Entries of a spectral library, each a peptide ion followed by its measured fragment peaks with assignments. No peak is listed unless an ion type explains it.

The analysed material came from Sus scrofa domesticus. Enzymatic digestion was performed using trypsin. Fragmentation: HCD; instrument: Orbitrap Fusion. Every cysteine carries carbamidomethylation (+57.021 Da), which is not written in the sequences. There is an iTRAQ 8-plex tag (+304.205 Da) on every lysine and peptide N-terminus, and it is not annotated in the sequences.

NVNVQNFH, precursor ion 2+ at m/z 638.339
[110.072, 51%] [immonium H]
[156.077, 100%] [y(1)]
[186.124, 3%] [internal VN-CO]
[214.119, 7%] [internal VN]
[243.109, 4%] [internal QN]
[285.134, 7%] [y(2)-H2O]
[303.146, 15%] [y(2)]
[342.179, 3%] [internal NVQ]
[391.253, 3%] [a(1)]
[417.187, 5%] [y(3)]
[419.251, 43%] [b(1)]
[490.326, 9%] [a(2)]
[518.320, 23%] [b(2)]
[528.222, 6%] [y(4)-NH3]
[604.371, 4%] [a(3)]
[615.336, 4%] [b(3)-NH3]
[632.363, 53%] [b(3)]
[703.440, 9%] [a(4)]
[731.432, 22%] [b(4)]
[842.468, 3%] [b(5)-NH3]
[859.490, 16%] [b(5)]
[956.504, 5%] [b(6)-NH3]
[973.533, 17%] [b(6)]
Assignment confidence: 99%

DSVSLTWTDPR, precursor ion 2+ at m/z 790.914
[158.093, 2%] [y(1)-NH3]
[159.091, 2%] [immonium W]
[175.119, 21%] [y(1)]
[254.161, 3%] [y(2)-H2O]
[255.145, 9%] [y(2)-NH3]
[272.172, 100%] [y(2)]
[420.235, 16%] [b(1)]
[479.269, 2%] [a(2)]
[489.257, 2%] [b(2)-H2O]
[507.267, 7%] [b(2)]
[578.340, 4%] [a(3)]
[588.326, 2%] [b(3)-H2O]
[606.335, 5%] [b(3)]
[665.376, 1%] [a(4)]
[675.358, 4%] [b(4)-H2O]
[693.367, 7%] [b(4)]
[778.455, 2%] [a(5)]
[788.444, 3%] [b(5)-H2O]
[806.453, 4%] [b(5)]
[889.488, 4%] [b(6)-H2O]
[907.499, 3%] [b(6)]
[975.494, 1%] [y(8)]
[1161.595, 2%] [y(10)]
[1309.653, 5%] [b(9)]
Assignment confidence: 99%